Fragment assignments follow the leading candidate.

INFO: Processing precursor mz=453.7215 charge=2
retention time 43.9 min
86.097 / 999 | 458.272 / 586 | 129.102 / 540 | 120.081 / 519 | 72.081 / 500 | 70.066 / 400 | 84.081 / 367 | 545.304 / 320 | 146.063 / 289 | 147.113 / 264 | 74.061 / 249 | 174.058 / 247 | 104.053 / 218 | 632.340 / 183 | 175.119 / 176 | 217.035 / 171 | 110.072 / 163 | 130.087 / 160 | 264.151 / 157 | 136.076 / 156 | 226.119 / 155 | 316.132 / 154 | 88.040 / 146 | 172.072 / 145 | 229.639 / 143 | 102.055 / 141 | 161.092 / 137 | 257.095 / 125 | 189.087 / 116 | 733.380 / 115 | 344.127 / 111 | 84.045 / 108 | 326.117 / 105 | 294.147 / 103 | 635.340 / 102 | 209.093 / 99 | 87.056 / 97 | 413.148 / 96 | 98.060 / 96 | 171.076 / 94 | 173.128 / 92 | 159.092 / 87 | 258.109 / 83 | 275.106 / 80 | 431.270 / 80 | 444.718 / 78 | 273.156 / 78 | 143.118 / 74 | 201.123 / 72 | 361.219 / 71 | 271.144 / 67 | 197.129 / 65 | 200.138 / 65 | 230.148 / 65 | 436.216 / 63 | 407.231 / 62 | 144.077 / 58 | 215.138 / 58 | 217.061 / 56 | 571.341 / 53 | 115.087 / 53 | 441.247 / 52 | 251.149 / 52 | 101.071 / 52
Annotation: {"y1 +R": 175.119, "y3 +VS": 361.219, "y4 +P": 458.272, "y4 2+": 229.639, "y5 +S": 545.304, "y5 2+": 273.156, "y6 +S": 632.340, "y7 +T": 733.380, "b1 +[+42.0106]-M": 174.058, "b2 +T": 275.106, "y4-NH3": 441.247, "y5-H2O 2+": 264.151, "b2-H2O": 257.095, "b3-H2O": 344.127, "a1": 146.063, "prec-H2O 2+": 444.718, "immonium P": 70.066, "immonium V": 72.081, "immonium T": 74.061, "immonium M": 104.053}
Possible peptides: {"[+42.0106]-MTSSPVSR": "near certain"}
Modifications: acetylation on the N-terminus
Calculated monoisotopic mass: 905.4277 Da
Mass error: +0.9 ppm
Intensity explained: 39%
From protein: Mapk-regulated corepressor-interacting protein 1 (Mcrip1, Q3UGS4)
Position in protein: 1-8
Protein's organism: Mus musculus

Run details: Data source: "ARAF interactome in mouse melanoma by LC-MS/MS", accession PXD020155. Source species: Mus musculus. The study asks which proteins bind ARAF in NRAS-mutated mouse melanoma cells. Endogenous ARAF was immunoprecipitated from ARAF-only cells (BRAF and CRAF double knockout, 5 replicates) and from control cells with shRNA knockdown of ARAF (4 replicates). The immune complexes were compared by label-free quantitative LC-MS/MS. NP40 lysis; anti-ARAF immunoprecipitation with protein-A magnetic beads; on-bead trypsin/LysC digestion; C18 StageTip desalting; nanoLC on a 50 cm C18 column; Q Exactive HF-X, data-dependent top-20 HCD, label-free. Experimental condition: strain: NRAS-mutated mouse melanoma cells; material: cultured melanoma cells; medium: HAM F-12 with 10% fetal bovine serum; extract: anti-ARAF immunoprecipitation, on-bead tryptic digest. The digest was prepared with trypsin. Setup: Q Exactive HF-X, HCD.